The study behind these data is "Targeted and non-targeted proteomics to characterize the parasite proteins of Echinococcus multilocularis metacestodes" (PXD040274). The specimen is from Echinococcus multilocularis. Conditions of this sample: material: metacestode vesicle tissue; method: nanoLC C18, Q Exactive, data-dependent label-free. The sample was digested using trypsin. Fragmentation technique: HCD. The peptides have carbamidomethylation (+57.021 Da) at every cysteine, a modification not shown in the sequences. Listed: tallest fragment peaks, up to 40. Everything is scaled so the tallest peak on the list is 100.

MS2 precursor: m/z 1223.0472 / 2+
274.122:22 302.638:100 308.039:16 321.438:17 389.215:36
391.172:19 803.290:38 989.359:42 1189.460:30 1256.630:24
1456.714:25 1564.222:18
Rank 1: FCGWHDADLSPKGEQEAQNAGK - 0.60; else another sequence or form - 0.40
Neutral mass: 2444.080 Da
What each peak is:
274.122:22(?) 302.638:100(?) 308.039:16(?) 321.438:17(?) 389.215:36(y4)
391.172:19(?) 803.290:38(b6) 989.359:42(b8) 1189.460:30(b10) 1256.630:24(y12)
1456.714:25(y14) 1564.222:18(?)